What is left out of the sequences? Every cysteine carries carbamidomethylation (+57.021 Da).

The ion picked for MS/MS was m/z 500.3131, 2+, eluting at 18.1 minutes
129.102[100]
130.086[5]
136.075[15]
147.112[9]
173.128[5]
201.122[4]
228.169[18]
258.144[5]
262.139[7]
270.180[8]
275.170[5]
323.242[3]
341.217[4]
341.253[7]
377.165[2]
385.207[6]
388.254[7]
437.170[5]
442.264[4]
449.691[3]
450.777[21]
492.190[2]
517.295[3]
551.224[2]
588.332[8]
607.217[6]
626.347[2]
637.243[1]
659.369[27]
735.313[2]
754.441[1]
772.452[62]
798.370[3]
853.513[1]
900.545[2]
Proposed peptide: VKLAAELQK 99%
Modified residues: none | Chemical formula: C45H82N12O13 | Theoretical neutral mass: 998.6124 Da | Error: -0.8 ppm | Intensity explained: 81% | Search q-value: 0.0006 | Protein match: UvrABC system protein A (uvrA, A0QYW4) | Residues: 848-856 | Protein's organism: Mycolicibacterium smegmatis | Precursor neutral mass: 998.612 Da | Order not fixed by the main ion series: none
Fragment matches:
ion	m/z
y1-18	129.10
y7	772.45
y6	659.37
y8^2+	450.78
b2	228.17
y1	147.11
y5	588.33
b3	341.25
y3	388.25
LAAE internal	385.21
y1-17	130.09
y2	275.17
y2-17	258.14
y8-17^2+	442.26
b3-18	323.24
y4	517.30
y8	900.55
y7-18	754.44
b8	853.51

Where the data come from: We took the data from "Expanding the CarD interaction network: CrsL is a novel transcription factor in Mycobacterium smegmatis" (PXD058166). The biological material was derived from Mycolicibacterium smegmatis. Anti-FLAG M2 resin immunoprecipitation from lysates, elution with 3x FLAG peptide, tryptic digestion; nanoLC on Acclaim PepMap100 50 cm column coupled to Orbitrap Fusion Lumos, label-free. Experimental condition: material: cells; genotype: CarD-FLAG; treatment: anhydrotetracycline induction; dose: 1 ng/mL anhydrotetracycline; time: exponential phase (6 h); medium: Middlebrook 7H9 with 0.2% glycerol and 0.05% Tween 80; extract: anti-FLAG immunoprecipitation eluate. Protease: trypsin. Instrument: Orbitrap Fusion Lumos; fragmentation: HCD.